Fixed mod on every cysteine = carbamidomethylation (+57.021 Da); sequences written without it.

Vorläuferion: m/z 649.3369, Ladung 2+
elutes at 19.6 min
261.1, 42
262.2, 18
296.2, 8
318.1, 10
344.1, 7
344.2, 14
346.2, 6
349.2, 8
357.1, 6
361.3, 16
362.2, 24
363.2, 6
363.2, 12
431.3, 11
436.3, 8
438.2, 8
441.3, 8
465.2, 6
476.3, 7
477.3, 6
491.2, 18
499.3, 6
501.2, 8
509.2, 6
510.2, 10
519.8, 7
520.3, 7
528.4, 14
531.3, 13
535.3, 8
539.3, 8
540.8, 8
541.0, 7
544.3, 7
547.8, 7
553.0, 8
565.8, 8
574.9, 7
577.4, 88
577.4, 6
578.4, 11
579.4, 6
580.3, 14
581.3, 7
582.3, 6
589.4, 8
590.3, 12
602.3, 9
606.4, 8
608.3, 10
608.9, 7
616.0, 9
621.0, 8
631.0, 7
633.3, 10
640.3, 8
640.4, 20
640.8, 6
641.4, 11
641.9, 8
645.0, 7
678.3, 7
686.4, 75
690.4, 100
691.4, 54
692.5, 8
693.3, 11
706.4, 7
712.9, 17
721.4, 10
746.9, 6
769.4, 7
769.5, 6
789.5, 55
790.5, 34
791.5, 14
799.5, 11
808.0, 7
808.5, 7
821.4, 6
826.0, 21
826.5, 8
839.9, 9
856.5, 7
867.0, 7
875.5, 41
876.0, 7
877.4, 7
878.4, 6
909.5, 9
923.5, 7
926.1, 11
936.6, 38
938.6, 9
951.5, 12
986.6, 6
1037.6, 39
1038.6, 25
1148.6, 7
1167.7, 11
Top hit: METFVLSETLK
Match confidence: 99%
Modified residues: none
Calculated mass: 1296.6635 Da
Intensity explained: 46%
Bonds covered: 7 of 10
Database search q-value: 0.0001
Protein: ER degradation-enhancing alpha-mannosidase-like protein 1 (MNL1, P38888)
Location: 462-472
Species: Saccharomyces cerevisiae
Neutral mass: 1296.659 Da
Order not fixed by the main ion series: M1-E2, T9-K11
Interpreted peaks: 361.3 = y3, 577.4 = y5, 690.4 = y6, 789.5 = y7, 936.6 = y8, 1037.6 = y9, 261.1 = b2, 362.2 = b3, 509.2 = b4, 608.3 = b5, 721.4 = b6, 808.5 = b7, 1148.6 = y10-H2O, 344.2 = b3-H2O, 491.2 = b4-H2O, 590.3 = b5-H2O, 580.3 = a5, 909.5 = a8, 640.4 = prec-H2O(2+), 363.2 = b3+i, 691.4 = y6+i, 790.5 = y7+i, 1038.6 = y9+i

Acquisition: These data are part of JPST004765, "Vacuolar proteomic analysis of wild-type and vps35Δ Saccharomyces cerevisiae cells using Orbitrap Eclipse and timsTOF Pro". Biological source: Saccharomyces cerevisiae. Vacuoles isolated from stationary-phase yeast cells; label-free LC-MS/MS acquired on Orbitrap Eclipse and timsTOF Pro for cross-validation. Experimental condition: strain: BY4741; material: isolated vacuoles; genotype: vps35 deletion; time: stationary phase. Digestion was done with trypsin. The fragment scans are low resolution (about ±0.5 m/z).